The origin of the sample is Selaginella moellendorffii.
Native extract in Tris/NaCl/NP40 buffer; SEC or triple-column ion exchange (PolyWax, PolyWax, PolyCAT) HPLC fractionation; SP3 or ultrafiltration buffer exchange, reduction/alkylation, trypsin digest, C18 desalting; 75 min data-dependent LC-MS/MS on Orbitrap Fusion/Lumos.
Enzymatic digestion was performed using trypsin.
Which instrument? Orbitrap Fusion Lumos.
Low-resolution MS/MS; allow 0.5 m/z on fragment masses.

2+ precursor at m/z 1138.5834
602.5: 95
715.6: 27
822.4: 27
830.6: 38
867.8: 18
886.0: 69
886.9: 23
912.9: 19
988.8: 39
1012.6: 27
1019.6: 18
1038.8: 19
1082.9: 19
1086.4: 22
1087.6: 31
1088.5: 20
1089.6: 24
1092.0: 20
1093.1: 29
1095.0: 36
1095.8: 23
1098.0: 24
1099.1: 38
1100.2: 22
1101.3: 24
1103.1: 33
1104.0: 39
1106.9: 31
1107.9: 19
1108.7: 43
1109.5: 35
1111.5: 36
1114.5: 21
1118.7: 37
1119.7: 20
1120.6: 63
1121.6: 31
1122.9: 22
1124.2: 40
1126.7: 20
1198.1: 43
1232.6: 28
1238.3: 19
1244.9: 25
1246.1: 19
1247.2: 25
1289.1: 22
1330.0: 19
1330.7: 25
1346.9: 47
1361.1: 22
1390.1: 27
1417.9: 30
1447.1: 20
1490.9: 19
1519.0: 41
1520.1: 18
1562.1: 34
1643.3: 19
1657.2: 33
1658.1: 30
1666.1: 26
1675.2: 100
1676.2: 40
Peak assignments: {"602.5": "y(5)", "715.6": "y(6)", "830.6": "y(7)", "988.8": "y(9)", "1104.0": "y(10)", "1232.6": "y(11)", "1346.9": "y(12)", "1417.9": "y(13)", "1519.0": "y(14)", "1666.1": "y(15)", "1289.1": "b(12)", "1447.1": "b(14)", "1562.1": "b(15)", "1675.2": "b(16)", "912.9": "b(9)-H2O", "1657.2": "b(16)-H2O", "1520.1": "y(14) iso1", "1676.2": "b(16) iso1"}
Ranking:
1) VATLLLFTANEDSADLPTQEK (0.99)
Modifications: none
Chemical formula: C100H162N24O36
Calculated mass: 2275.1584 Da
Intensity explained: 35%
Bond coverage: 10 of 20
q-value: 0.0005
Observed mass: 2275.152 Da